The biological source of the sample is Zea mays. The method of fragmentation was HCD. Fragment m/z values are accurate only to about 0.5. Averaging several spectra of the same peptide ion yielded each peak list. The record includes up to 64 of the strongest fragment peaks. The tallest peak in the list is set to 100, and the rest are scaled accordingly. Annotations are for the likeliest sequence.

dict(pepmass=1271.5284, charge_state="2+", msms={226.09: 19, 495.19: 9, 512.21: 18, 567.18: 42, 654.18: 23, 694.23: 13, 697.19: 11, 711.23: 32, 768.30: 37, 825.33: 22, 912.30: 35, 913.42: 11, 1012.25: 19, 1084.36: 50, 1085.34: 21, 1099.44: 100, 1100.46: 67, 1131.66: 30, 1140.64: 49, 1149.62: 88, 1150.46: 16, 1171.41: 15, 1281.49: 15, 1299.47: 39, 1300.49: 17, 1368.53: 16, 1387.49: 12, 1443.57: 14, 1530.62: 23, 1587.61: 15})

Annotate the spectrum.
  567.18 b5
  654.18 b6
  694.23 b7-NH3
  711.23 b7
  768.30 b8
  825.33 b9
  912.30 b10
  913.42 b10 iso1
  1012.25 y11
  1084.36 b12
  1085.34 b12 iso1
  1099.44 y12
  1100.46 y12 iso1
  1149.62 b26^2
  1171.41 b13
  1281.49 b14-H2O
  1299.47 b14
  1300.49 b14 iso1
  1368.53 b15-H2O
  1443.57 b16
  1530.62 b17
  1587.61 b18

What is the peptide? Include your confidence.
1) IGQHMSGGGSGDSQSGSGPQGGGDQAPE: 0.99

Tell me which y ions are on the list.
y11 and y12.

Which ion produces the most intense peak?
The peak at m/z 1099.44 belongs to y12, i.e. the last 12 residues (SGPQGGGDQAPE), charge 1+.